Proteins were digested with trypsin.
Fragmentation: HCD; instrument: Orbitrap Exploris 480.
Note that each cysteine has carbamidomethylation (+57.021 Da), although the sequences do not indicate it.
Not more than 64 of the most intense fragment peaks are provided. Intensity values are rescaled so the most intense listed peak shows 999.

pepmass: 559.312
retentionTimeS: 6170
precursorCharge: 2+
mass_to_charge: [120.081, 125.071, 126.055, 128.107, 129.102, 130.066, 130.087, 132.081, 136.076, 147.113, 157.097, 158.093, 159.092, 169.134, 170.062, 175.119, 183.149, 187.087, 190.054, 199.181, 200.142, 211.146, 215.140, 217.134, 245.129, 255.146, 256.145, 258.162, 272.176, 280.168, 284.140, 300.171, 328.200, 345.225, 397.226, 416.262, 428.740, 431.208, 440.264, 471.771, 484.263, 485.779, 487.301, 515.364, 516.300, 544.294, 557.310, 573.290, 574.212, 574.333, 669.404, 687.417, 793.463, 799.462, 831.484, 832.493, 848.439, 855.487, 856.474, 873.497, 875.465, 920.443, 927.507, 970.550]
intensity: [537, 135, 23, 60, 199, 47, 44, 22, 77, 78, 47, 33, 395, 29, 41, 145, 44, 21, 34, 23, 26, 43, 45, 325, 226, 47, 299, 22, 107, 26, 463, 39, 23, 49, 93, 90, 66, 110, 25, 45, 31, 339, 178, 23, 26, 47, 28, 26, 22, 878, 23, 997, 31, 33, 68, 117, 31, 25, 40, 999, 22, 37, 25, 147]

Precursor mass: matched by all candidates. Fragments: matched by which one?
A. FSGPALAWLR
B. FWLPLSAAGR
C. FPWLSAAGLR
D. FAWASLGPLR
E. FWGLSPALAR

Answer: C
Matched b and y fragment ions: 3 for A, 5 for B, 12 for C, 3 for D and 3 for E.

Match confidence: very high
Peak identities:
mz,ion
175.119,y1
345.225,y3
416.262,y4
487.301,y5
574.333,y6
687.417,y7
873.497,y8
970.550,y9
485.779,y9++
245.129,b2
431.208,b3
544.294,b4
158.093,y1-NH3
328.200,y3-NH3
557.310,y6-NH3
669.404,y7-H2O
855.487,y8-H2O
856.474,y8-NH3
428.740,y8-NH3++
217.134,a2
516.300,a4
256.145,internal-PW-CO
272.176,internal-WL-CO
284.140,internal-PW
300.171,internal-WL
397.226,internal-PWL
120.081,immonium F
159.092,immonium W